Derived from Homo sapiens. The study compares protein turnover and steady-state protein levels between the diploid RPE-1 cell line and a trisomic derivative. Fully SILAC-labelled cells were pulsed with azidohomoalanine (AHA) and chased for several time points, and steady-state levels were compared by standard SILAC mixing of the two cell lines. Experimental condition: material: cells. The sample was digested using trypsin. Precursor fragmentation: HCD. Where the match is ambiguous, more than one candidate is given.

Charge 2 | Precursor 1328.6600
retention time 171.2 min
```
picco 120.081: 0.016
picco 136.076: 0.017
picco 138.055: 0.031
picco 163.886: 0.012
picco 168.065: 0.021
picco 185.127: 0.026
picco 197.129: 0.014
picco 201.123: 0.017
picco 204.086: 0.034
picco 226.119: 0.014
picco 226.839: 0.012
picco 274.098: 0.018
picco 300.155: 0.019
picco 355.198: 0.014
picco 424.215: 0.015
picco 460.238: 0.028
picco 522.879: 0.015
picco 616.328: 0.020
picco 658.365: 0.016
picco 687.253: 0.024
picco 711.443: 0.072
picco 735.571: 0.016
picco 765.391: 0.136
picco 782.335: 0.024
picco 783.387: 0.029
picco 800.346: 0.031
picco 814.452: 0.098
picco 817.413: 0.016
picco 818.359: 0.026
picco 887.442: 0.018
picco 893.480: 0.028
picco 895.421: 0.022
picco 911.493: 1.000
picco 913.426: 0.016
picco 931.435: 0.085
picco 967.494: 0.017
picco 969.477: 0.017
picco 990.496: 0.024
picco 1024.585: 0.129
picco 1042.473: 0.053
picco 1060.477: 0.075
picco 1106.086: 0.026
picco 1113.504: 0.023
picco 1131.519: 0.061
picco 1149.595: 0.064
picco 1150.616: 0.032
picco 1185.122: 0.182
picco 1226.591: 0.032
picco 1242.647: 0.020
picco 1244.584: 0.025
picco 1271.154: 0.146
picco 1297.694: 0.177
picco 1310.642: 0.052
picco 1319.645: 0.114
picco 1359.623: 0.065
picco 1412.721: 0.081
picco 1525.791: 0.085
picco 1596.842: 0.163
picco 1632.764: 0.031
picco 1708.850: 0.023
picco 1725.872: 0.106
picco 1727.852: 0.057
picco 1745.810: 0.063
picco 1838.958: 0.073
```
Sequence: DGN[+0.9840]ASGTTLLEALDC[+57.0215]ILPPTRPTDK [firm]
Modifications: deamidation on N3 and carbamidomethylation on C15 | Elemental formula: C112H186N30O42S | Precursor mass error: -0.3 ppm | Order not shown by the fragments: G6-L9, C15-I16, P19-R21, P22-K25
Ions assigned: 460.238 is y4+, 814.452 is y7+ +PTR, 911.493 is y8+ +P, 1024.585 is y9+ +L, 1297.694 is y11+ +C[+57.0215]I, 1412.721 is y12+ +D, 1525.791 is y13+ +L, 1596.842 is y14+ +A, 1725.872 is y15+ +E, 1838.958 is y16+ +L, 1106.086 is y20++, 1149.595 is y21++ +S, 1185.122 is y22++ +A, 1242.647 is y23++ +N[+0.9840], 1271.154 is y24++ +G, 818.359 is b9+, 931.435 is b10+ +L, 1060.477 is b11+ +E, 1131.519 is b12+ +A, 1244.584 is b13+ +L, 1359.623 is b14+ +D, 1632.764 is b16+ +C[+57.0215]I, 1745.810 is b17+ +L, 893.480 is y8-H2O+, 1708.850 is y15-NH3+, 687.253 is b8-H2O+, 800.346 is b9-H2O+, 913.426 is b10-H2O+, 1042.473 is b11-H2O+, 1113.504 is b12-H2O+, 1226.591 is b13-H2O+, 1319.645 is precursor-H2O++, 185.127 is internal-AL, 300.155 is internal-ALD